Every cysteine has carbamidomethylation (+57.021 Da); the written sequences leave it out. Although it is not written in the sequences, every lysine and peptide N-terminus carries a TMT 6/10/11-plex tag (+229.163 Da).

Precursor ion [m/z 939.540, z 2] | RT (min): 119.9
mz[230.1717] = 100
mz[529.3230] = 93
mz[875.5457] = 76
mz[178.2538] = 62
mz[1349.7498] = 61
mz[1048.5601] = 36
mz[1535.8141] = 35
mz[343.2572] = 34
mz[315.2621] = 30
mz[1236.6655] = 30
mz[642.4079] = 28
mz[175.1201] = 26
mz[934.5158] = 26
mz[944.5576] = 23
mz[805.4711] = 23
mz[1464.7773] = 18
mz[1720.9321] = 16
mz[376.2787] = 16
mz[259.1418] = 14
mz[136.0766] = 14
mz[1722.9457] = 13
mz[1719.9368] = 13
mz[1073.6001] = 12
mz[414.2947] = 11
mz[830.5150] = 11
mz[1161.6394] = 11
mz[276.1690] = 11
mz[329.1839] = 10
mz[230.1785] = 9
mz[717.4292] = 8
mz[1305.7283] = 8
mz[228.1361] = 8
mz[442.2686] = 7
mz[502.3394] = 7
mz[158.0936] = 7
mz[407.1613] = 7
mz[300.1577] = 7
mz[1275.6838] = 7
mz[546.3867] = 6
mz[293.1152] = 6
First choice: IADIYENLNTLITR (0.99)
Formula: C81[13C]4H141N20[15N]O26 | Calculated monoisotopic mass: 1877.0461 Da | Protein: DUF4317 family protein (Dhaf_2494, B8FUA8) | Position in protein: 263-276 | Measured neutral mass: 1877.065 Da | Order not fixed by the main ion series: none
Marked peaks: imm. Y (136.0766) | y1-NH3 (158.0936) | y1 (175.1201) | internal NL (228.1361) | cleaved tag (230.1717) | y2-NH3 (259.1418) | y2 (276.1690) | internal YE (293.1152) | internal ADI (300.1577) | a1 (315.2621) | internal LNT (329.1839) | b1 (343.2572) | internal YEN (407.1613) | b2 (414.2947) | internal LNTL (442.2686) | y4 (502.3394) | b3 (529.3230) | b4 (642.4079) | y6 (717.4292) | b5 (805.4711) | y7 (830.5150) | b6 (934.5158) | y8 (944.5576) | b7 (1048.5601) | y9 (1073.6001) | b8 (1161.6394) | y10 (1236.6655) | b9 (1275.6838) | y11 (1349.7498) | y12 (1464.7773) | y13 (1535.8141)

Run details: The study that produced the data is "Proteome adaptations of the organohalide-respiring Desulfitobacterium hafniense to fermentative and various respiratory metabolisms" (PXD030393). Source species: Desulfitobacterium hafniense DCB-2. The proteins had been digested by trypsin. MS instrument: Orbitrap Fusion Lumos | fragmentation: HCD.